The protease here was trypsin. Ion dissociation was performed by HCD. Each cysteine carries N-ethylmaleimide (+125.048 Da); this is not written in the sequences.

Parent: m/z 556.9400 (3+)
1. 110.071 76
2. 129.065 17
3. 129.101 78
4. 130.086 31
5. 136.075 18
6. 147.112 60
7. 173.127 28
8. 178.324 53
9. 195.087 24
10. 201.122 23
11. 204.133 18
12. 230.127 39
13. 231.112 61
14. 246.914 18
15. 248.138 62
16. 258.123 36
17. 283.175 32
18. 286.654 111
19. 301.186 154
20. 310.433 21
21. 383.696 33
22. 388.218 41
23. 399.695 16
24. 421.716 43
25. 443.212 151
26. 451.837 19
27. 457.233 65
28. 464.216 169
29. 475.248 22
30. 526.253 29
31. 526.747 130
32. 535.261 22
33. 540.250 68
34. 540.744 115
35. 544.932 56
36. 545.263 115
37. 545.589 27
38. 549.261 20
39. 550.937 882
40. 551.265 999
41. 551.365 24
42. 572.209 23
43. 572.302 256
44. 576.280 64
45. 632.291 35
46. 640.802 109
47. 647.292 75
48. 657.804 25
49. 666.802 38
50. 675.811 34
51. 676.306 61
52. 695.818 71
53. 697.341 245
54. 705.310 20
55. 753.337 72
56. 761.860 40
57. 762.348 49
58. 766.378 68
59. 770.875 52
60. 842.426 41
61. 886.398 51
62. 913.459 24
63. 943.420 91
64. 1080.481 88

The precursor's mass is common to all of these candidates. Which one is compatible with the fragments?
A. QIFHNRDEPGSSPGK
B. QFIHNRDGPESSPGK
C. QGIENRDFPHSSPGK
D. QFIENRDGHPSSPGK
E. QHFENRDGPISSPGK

Which one? D, QFIENRDGHPSSPGK. Looking at matched b and y ions, we get 8 for A, 9 for B, 7 for C, 15 for D and 8 for E.

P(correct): 99%
Peak labels: 110.071 (immonium H); 129.101 (y1-H2O); 130.086 (y1-NH3); 147.112 (y1); 195.087 (internal GH); 204.133 (y2); 248.138 (a2); 258.123 (b2-H2O); 283.175 (y3-H2O); 286.654 (y6^2+); 301.186 (y3); 383.696 (y8^2+); 388.218 (y4); 443.212 (b7-H2O^2+); 457.233 (y5-H2O); 475.248 (y5); 540.250 (b9-H2O^2+); 540.744 (b9-NH3^2+); 549.261 (b9^2+); 550.937 (precursor-H2O^3+); 551.265 (precursor-NH3^3+); 572.302 (y6); 576.280 (y11^2+); 632.291 (b11-H2O^2+); 640.802 (y12^2+); 675.811 (b12-H2O^2+); 676.306 (b12-NH3^2+); 697.341 (y13^2+); 753.337 (b14-NH3^2+); 761.860 (b14^2+); 766.378 (y8); 770.875 (y14^2+); 886.398 (b7-NH3); 943.420 (b8-NH3); 1080.481 (b9-NH3)